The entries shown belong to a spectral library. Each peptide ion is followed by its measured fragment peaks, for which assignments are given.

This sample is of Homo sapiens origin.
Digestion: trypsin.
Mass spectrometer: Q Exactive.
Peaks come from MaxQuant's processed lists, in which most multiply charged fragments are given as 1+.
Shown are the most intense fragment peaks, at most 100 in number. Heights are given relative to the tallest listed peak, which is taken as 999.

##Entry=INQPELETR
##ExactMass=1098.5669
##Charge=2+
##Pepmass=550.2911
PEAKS
101.073: 134
102.057: 31
110.073: 60
112.089: 30
115.089: 41
116.073: 27
120.083: 55
129.068: 23
129.104: 258
130.088: 71
132.079: 31
133.087: 217
136.076: 132
141.104: 20
143.118: 37
147.078: 20
147.113: 102
155.083: 18
157.111: 20 [y1-H2O+]
157.134: 37
158.093: 74 [y1-NH3+]
159.078: 21
166.054: 42
169.098: 31
169.136: 21
171.115: 25
173.129: 68
175.120: 380 [y1+]
177.113: 60
181.099: 21
183.114: 60
185.094: 17
185.129: 31
186.126: 18
187.108: 29
197.129: 48
199.108: 27
199.181: 158
200.140: 42 [a2+]
201.124: 67
207.115: 20
209.094: 18
211.108: 48 [b2-NH3+]
213.089: 23
214.121: 22
216.101: 20
226.084: 37
226.120: 29
227.104: 29
227.176: 79
228.135: 112 [b2+]
230.152: 20
240.098: 27
240.136: 19
243.110: 55
244.166: 54
245.164: 24
254.149: 28
272.173: 254
276.167: 130 [y2+]
279.138: 31
321.154: 40
327.202: 79
338.183: 999 [b3-H2O+]
356.193: 34 [b3+]
359.122: 39
389.190: 29
405.212: 40 [y3+]
432.220: 51
456.293: 83
484.796: 20
486.241: 23
509.784: 19
518.295: 61 [y4+]
533.232: 44
545.304: 261
610.360: 25
626.350: 23
629.320: 29 [y5-H2O+]
658.377: 37
659.369: 31
661.330: 21
727.388: 25
744.389: 429 [y6+]
746.382: 19
754.455: 33
761.396: 38
771.471: 199
772.391: 26
773.449: 25
800.353: 21
828.391: 20
854.436: 93 [y7-H2O+]
855.402: 23
872.448: 53 [y7+]
873.439: 26
951.451: 40
986.463: 21
999.556: 34
1019.525: 20
Estimated confidence: 0.99

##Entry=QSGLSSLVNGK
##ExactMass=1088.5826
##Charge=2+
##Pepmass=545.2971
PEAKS
101.072: 282 [a1+]
102.055: 171
110.072: 197
112.087: 103
115.087: 126
116.071: 90
120.081: 475
126.055: 80
127.087: 87
129.066: 118
129.103: 914 [y1-H2O+]
130.087: 336 [y1-NH3+]
136.076: 472
141.102: 127
143.082: 140
143.118: 358
147.076: 77
147.113: 514 [y1+]
155.082: 125
157.097: 79
157.134: 122
158.093: 192
159.092: 95
167.082: 115
169.098: 102
169.134: 191
170.093: 116
171.077: 188
171.113: 236
172.072: 168
173.093: 87
173.129: 206
175.120: 999
183.113: 83
183.150: 87
185.093: 93
185.129: 100
185.165: 350
186.124: 82 [y2-H2O+]
187.107: 80 [y2-NH3+]
187.144: 89
197.129: 170
198.088: 177 [b2-H2O+]
199.072: 100 [b2-NH3+]
199.181: 136
200.140: 92
201.087: 170
201.124: 214
204.135: 290 [y2+]
207.113: 415
213.160: 180
215.139: 72
216.098: 156 [b2+]
223.108: 112
227.176: 72
228.134: 113
235.107: 73
240.135: 86
242.151: 147
242.666: 86
243.109: 162
243.134: 77
244.166: 110
258.144: 132
260.197: 115
283.147: 151
288.203: 107
301.150: 157 [y3-NH3+]
318.177: 262 [y3+]
319.159: 178
341.180: 189
341.218: 143
369.174: 243 [b4-NH3+]
400.220: 78 [y4-NH3+]
417.248: 100 [y4+]
434.236: 85
448.217: 75
484.322: 199
502.325: 109
514.242: 94
526.267: 89
527.263: 351
530.334: 72 [y5+]
535.295: 78
561.300: 136
617.365: 109 [y6+]
634.350: 173
637.331: 119
646.337: 72
652.415: 100
658.328: 113
663.303: 90
668.372: 113
676.326: 125
704.391: 326 [y7+]
747.437: 238
776.392: 86
874.498: 73 [y9+]
879.400: 196
1071.578: 363
Estimated confidence: 0.99